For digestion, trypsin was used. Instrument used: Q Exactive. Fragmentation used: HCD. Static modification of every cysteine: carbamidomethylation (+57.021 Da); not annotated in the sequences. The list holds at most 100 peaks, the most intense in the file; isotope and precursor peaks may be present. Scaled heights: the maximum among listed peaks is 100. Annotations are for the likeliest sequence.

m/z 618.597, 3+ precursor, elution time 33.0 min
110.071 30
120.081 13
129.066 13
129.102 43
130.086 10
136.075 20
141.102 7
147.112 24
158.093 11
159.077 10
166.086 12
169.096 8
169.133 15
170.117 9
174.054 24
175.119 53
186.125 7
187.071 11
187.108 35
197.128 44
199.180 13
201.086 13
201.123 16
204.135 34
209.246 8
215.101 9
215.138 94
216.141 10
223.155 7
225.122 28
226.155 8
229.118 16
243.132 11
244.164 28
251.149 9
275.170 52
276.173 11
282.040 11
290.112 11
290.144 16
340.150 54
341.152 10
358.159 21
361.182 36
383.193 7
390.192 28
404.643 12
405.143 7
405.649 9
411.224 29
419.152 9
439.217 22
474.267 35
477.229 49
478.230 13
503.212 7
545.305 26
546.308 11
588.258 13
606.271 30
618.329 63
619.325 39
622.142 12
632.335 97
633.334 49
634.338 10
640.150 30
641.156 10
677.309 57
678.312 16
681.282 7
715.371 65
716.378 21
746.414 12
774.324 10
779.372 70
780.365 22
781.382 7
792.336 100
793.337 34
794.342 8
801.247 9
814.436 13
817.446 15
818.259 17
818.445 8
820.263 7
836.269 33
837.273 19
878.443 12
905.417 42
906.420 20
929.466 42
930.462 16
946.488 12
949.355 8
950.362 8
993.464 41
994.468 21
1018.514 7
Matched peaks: 147.112 y1, 204.135 y2, 275.170 y3, 390.192 y4, 477.229 y5, 606.271 y6, 677.309 y7, 792.336 y8, 905.417 y9, 159.077 b2, 640.150 b6, 836.269 b8, 949.355 b9, 129.102 y1-H2O, 130.086 y1-NH3, 186.125 y2-H2O, 187.108 y2-NH3, 588.258 y6-H2O, 774.324 y8-H2O, 622.142 b6-H2O, 818.259 b8-H2O, 276.173 y3 13C, 478.230 y5 13C, 641.156 b6 13C, 678.312 y7 13C, 793.337 y8 13C, 794.342 y8 13C2, 837.273 b8 13C, 906.420 y9 13C, 950.362 b9 13C
Peptide: ASNQGEPVILDAESDAGK with an iron(III) ion in place of three protons (+52.911 Da); the site is not settled, fairly confident, 90%
Neutral mass: 1852.769 Da